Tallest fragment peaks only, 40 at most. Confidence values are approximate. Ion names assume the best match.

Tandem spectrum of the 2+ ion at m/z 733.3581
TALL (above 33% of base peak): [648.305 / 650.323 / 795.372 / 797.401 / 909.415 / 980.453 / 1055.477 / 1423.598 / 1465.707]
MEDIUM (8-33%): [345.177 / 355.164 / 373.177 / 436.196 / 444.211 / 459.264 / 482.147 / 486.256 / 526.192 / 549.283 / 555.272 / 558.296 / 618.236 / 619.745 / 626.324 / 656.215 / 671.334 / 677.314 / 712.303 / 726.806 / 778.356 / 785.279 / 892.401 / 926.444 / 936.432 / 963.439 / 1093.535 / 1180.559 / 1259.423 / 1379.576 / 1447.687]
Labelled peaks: y6 (648.305), y7 +F (795.372), y8 +N (909.415), y9 +A (980.453), y10 +L (1093.535), y11 +S (1180.559), b5 (486.256), b7 +AN (671.334), b4-18 (355.164), parent (1465.707)
Candidate peptides:
  IGDSLANFGNSNTR	very likely
Modifications: none
Error: +4.0 ppm
Matched intensity: 44%
Bonds covered: 6 of 13
Precursor neutral mass: 1464.702 Da
Residues the ladder does not order: I1-D3, G9-R14

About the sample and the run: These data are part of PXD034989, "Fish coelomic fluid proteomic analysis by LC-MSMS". The proteins had been digested by trypsin. The instrument was timsTOF Pro.